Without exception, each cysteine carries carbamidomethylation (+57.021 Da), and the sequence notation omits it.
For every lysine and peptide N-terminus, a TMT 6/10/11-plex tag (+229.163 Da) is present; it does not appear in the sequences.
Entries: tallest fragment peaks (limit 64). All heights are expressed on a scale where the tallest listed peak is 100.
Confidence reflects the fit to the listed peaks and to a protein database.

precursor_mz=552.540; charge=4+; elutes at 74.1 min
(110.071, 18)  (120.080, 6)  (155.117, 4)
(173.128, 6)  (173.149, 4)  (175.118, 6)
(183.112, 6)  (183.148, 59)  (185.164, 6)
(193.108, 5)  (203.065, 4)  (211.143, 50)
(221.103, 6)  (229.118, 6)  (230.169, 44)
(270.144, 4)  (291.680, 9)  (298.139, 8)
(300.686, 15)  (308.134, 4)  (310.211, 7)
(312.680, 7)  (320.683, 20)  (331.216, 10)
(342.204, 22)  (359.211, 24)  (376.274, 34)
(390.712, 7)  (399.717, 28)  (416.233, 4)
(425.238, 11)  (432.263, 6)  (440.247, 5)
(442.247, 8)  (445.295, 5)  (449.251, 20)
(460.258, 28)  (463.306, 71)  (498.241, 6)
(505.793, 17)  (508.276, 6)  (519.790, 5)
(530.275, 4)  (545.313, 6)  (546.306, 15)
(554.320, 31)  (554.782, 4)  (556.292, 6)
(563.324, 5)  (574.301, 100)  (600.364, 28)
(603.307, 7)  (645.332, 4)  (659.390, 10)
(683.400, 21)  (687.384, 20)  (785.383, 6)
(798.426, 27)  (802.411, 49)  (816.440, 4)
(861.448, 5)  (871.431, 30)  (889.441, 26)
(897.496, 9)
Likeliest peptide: ETNLDSLPLVDT(+79.97)HSK
Reliability: 0.99
Explained intensity: 86%
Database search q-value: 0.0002
Organism: Homo sapiens
Peak assignments:
ion	m/z
y1	376.27
y2	463.31
y3	600.36
y3++	300.69
y6++	498.24
y7++	554.78
y8++	603.31
b1	359.21
b2	460.26
b3	574.30
b4	687.38
b5	802.41
b6	889.44
y2-H2O	445.30
y3-H2O++	291.68
y4-H3PO4	683.40
y4-H3PO4++	342.20
y5-H3PO4	798.43
y5-H3PO4++	399.72
y6-H3PO4	897.50
y6-H3PO4++	449.25
y7-H3PO4++	505.79
y8-H3PO4++	554.32
b2-H2O	442.25
b3-H2O	556.29
b5-NH3	785.38
b6-H2O	871.43
a1	331.22
a2	432.26
a3	546.31
a4	659.39
a6	861.45
int LP-CO	183.15
int DS	203.07
int LP	211.14
int LD	229.12
int PLV	310.21
int PLVD	425.24
imm. H	110.07
tag ion	230.17

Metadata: This one is from Homo sapiens. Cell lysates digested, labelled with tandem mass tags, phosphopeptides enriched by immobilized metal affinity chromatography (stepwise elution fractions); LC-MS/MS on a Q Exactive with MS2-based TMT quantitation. The protein sample was treated with trypsin for digestion. Measurements were performed with Q Exactive as the instrument.